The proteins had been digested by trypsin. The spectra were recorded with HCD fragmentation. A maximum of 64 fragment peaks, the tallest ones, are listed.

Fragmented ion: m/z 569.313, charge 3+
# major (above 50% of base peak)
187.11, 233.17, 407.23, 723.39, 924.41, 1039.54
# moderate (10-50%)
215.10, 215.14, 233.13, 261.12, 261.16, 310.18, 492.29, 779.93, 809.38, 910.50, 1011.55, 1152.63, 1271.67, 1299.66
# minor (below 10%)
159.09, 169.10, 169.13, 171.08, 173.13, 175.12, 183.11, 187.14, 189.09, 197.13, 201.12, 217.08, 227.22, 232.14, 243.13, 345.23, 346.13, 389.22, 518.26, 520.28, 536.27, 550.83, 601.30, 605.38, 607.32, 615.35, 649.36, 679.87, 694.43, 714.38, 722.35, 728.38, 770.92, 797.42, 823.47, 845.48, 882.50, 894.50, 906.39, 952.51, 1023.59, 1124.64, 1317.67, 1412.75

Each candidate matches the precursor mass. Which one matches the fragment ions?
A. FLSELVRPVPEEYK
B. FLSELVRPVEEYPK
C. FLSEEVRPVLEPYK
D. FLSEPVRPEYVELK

The answer is C. Ion matches (b and y): 7 for A, 8 for B, 11 for C and 6 for D.

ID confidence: 99%
Peak labels: 169.13 (int PV-CO), 173.13 (int LS-CO), 183.11 (int LS-H2O), 189.09 (int SE-CO), 197.13 (int PV), 201.12 (int LS), 215.14 (int LE-CO), 217.08 (int SE), 233.13 (int PY-CO), 233.17 (a2), 243.13 (int LE), 261.12 (int PY), 261.16 (b2), 310.18 (y2), 346.13 (int SEE), 389.22 (y3-H2O), 407.23 (y3), 492.29 (y8-H2O²⁺), 518.26 (y4-H2O), 520.28 (b9-H2O²⁺), 536.27 (y4), 550.83 (y9²⁺), 615.35 (y10²⁺), 649.36 (y5), 679.87 (y11²⁺), 714.38 (y12-H2O²⁺), 723.39 (y12²⁺), 770.92 (y13-H2O²⁺), 779.93 (y13²⁺), 845.48 (y7)
Another precursor seems to contribute: DVDSDDFLGR/2 at m/z 569.76, with 175.12 (y1), 215.10 (b2), 232.14 (y2), 345.23 (y3), 607.32 (y5), 722.35 (y6), 809.38 (y7), 924.41 (y8)